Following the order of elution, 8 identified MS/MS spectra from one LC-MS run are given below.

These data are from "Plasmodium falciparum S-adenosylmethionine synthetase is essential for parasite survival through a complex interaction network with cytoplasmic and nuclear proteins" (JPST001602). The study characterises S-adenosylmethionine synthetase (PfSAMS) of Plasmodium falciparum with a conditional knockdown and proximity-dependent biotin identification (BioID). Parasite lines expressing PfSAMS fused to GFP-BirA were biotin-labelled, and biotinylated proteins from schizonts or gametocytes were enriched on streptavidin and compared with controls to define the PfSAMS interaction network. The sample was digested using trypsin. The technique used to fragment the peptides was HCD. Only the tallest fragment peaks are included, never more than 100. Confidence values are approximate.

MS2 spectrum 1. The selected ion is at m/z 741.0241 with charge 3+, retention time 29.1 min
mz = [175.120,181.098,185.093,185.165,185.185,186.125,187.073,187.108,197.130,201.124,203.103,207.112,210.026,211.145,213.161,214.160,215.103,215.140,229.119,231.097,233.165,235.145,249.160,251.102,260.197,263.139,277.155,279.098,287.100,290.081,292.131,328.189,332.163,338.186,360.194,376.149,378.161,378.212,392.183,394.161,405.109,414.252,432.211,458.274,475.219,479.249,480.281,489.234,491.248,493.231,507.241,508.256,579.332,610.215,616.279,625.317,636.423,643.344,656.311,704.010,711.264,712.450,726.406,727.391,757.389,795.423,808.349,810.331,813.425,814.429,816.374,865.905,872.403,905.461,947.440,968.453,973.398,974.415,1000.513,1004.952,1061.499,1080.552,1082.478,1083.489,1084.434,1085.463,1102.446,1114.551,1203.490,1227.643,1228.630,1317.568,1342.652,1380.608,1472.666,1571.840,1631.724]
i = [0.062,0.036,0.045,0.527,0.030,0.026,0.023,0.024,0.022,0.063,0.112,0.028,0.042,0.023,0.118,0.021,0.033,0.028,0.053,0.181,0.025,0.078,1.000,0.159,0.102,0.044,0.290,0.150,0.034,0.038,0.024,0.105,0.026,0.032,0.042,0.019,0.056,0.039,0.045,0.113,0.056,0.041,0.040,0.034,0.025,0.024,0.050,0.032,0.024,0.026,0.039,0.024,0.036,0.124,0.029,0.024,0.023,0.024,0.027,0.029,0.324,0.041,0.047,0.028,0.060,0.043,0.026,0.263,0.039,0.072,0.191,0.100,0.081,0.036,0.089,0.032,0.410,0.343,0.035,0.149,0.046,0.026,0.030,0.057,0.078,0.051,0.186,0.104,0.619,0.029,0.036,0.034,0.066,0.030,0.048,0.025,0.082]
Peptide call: VLDYVC(+57.02)EDINKDNYGYIK, 0.99
Precursor error: +4.3 ppm | Bonds covered: 14 of 17
Fragment annotation:
260.20  y2
480.28  y4
643.34  y5
757.39  y6
872.40  y7
1000.51  y8
1114.55  y9
1227.64  y10
1342.65  y11
1631.72  y13
816.37  y13++
865.91  y14++
947.44  y15++
1004.95  y16++
1061.50  y17++
213.16  b2
328.19  b3
491.25  b4
185.17  a2
392.18  int. LDY
405.11  int. C(+57.02)ED

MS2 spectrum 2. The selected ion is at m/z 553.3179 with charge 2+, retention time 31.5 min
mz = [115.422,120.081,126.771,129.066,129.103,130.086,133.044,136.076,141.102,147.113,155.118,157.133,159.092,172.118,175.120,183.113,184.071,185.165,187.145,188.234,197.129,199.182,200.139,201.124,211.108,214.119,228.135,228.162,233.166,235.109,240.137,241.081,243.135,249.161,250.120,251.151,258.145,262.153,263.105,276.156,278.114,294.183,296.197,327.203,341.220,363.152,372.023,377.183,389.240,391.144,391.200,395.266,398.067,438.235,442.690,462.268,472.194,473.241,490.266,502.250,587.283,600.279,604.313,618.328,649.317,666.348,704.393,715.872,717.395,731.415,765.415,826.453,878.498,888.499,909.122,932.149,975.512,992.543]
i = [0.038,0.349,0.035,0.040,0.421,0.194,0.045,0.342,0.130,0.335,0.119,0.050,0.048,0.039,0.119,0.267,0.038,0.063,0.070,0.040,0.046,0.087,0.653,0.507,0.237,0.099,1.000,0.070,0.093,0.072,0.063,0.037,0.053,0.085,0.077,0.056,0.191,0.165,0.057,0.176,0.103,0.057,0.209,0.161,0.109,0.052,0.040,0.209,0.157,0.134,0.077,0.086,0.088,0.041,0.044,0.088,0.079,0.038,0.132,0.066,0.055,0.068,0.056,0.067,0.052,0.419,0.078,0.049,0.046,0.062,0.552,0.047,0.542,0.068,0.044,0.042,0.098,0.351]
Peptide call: INIVNYIEK, 0.98
Precursor error: +3.0 ppm | Bonds covered: 7 of 8
Fragment annotation:
147.11  y1
276.16  y2
389.24  y3
666.35  y5
765.42  y6
878.50  y7
992.54  y8
228.14  b2
341.22  b3
717.40  b6
129.10  y1-H2O
130.09  y1-NH3
258.15  y2-H2O
649.32  y5-NH3
975.51  y8-NH3
211.11  b2-NH3
200.14  a2
214.12  int. VN
243.14  int. IE
250.12  int. NY-CO
278.11  int. NY
327.20  int. NIV
377.18  int. VNY
391.20  int. NYI
490.27  int. IVNY
136.08  imm. Y

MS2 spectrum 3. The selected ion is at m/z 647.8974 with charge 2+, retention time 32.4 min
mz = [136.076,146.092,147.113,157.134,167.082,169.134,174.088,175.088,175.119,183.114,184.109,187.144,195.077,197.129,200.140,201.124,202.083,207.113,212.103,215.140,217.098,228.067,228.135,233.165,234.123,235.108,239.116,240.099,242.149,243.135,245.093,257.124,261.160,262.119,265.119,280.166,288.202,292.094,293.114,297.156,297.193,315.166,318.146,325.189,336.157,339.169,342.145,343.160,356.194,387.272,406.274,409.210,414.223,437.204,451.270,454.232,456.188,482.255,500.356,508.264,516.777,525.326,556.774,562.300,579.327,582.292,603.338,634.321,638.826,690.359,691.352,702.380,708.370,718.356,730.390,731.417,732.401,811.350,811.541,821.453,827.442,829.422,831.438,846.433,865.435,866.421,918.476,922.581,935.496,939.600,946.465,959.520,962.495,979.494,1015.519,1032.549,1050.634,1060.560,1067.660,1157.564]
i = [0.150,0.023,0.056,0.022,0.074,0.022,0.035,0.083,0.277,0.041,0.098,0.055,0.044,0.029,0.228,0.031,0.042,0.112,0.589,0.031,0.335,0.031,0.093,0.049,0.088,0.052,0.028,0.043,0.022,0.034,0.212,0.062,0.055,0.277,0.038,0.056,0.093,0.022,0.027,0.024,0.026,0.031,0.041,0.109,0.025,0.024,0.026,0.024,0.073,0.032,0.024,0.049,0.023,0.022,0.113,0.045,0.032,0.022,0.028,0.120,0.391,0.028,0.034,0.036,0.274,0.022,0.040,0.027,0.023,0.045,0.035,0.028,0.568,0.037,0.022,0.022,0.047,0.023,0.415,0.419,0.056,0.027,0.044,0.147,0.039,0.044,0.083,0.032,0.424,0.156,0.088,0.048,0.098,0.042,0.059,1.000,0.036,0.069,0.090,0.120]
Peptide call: NLQQPTLIIVR, 0.98
Precursor error: +2.6 ppm | Bonds covered: 6 of 10
Fragment annotation:
175.12  y1
387.27  y3
500.36  y4
811.54  y7
406.27  y7++
939.60  y8
1067.66  y9
228.14  b2
356.19  b3
922.58  y8-NH3
1050.63  y9-NH3
525.33  y9-H2O++
339.17  b3-NH3
200.14  a2
Further peaks fit a co-eluting peptide: FNPNIEQYLR (2+), giving b2 262.12, y2 288.20, y3 451.27, y4 579.33, y5 708.37, y6 821.45, y7 935.50, y8 1032.55

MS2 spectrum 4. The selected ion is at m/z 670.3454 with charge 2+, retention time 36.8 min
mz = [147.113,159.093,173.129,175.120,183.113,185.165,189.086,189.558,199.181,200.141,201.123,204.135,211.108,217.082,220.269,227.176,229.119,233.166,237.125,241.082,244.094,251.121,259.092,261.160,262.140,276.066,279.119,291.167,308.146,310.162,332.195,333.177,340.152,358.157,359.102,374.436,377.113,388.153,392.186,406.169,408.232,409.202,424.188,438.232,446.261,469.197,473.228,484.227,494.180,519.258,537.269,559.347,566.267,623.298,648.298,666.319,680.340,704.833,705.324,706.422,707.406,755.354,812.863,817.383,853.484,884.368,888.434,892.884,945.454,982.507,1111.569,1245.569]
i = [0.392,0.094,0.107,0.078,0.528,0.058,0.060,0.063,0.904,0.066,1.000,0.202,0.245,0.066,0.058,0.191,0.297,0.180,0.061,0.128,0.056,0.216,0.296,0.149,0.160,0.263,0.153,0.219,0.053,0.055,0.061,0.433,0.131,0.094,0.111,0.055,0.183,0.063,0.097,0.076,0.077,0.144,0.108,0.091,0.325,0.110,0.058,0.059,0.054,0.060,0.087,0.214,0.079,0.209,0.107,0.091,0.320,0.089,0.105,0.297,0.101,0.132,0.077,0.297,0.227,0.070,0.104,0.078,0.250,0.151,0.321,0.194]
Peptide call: EVEEFFLIADK, 0.99
Precursor error: +4.1 ppm | Bonds covered: 9 of 10
Fragment annotation:
147.11  y1
262.14  y2
333.18  y3
446.26  y4
559.35  y5
706.42  y6
853.48  y7
1111.57  y9
229.12  b2
358.16  b3
211.11  b2-H2O
340.15  b3-H2O
469.20  b4-H2O
201.12  a2
408.23  int. FFL
424.19  int. EFF
537.27  int. EFFL

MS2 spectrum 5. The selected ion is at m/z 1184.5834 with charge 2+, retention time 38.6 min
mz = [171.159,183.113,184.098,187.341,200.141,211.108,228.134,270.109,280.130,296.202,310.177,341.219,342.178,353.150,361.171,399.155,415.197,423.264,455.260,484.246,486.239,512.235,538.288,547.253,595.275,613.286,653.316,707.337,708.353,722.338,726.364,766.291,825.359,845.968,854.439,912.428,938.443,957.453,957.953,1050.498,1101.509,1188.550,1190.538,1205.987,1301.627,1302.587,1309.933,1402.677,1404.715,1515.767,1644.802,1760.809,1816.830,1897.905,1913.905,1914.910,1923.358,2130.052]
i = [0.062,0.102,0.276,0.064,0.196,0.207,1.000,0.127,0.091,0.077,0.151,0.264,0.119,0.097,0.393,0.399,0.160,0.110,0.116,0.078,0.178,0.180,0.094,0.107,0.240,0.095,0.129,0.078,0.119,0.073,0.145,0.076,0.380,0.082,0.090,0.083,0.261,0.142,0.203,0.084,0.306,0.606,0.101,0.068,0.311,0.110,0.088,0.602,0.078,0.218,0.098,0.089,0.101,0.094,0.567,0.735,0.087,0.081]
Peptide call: INLNPGDEITISYLGDDDLYK, 0.99
Precursor error: +1.7 ppm | Bonds covered: 16 of 20
Fragment annotation:
310.18  y2
423.26  y3
538.29  y4
653.32  y5
825.36  y7
938.44  y8
1101.51  y9
1188.55  y10
1301.63  y11
1402.68  y12
1515.77  y13
1644.80  y14
1816.83  y16
1913.91  y17
957.45  y17++
228.13  b2
341.22  b3
455.26  b4
211.11  b2-NH3
707.34  b7-NH3
1050.50  b10-NH3
200.14  a2
270.11  int. PGD
342.18  int. NLN
399.16  int. PGDE
512.24  int. PGDEI
613.29  int. PGDEIT
957.95  y17++ 13C
1914.91  y17 13C

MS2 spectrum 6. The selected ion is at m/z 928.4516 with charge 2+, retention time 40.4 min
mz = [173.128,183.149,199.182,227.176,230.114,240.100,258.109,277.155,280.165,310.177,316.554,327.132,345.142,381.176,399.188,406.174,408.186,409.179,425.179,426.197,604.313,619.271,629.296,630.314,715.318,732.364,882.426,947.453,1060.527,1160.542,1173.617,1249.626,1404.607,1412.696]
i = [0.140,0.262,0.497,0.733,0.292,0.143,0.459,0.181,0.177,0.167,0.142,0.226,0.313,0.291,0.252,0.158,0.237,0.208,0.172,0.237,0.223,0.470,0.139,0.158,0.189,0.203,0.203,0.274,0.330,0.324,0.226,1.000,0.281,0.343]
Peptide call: QESVYPSALNYFFYK, 0.90
Precursor error: +3.1 ppm | Bonds covered: 6 of 14
Fragment annotation:
310.18  y2
604.31  y4
1249.63  y10
1412.70  y11
258.11  b2
345.14  b3
240.10  b2-H2O
327.13  b3-H2O
426.20  b4-H2O
230.11  a2

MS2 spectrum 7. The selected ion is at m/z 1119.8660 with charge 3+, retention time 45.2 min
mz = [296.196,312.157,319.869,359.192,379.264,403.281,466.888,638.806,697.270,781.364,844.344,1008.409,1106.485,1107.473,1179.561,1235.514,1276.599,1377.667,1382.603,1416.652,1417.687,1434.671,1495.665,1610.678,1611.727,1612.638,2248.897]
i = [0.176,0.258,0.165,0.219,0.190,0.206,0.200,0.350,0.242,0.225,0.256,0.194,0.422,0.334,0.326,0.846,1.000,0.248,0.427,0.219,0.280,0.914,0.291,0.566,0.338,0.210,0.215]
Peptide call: SDIDEHFYVEFLDITVGTPSVEENMIETK, 0.90
Precursor error: +3.4 ppm | Bonds covered: 11 of 28
Fragment annotation:
1179.56  y10
1276.60  y11
638.81  y11++
1377.67  y12
1434.67  y13
697.27  b6
844.34  b7
1106.49  b9
1235.51  b10
1382.60  b11
1495.67  b12
1610.68  b13
359.19  y3-H2O
1416.65  y13-H2O

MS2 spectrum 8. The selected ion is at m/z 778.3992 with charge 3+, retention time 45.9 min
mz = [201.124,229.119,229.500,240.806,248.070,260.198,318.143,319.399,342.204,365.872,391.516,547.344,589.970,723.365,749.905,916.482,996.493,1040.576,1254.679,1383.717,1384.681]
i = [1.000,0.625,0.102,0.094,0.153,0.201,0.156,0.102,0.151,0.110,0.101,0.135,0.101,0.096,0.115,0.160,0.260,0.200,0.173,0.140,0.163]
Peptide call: DLIC(+57.02)STFLEDVHENISSILK, 0.90
Precursor error: +5.9 ppm | Bonds covered: 8 of 19
Fragment annotation:
260.20  y2
547.34  y5
1040.58  y9
1254.68  y11
1383.72  y12
916.48  y16++
996.49  y17++
229.12  b2
342.20  b3
201.12  a2
248.07  int. C(+57.02)S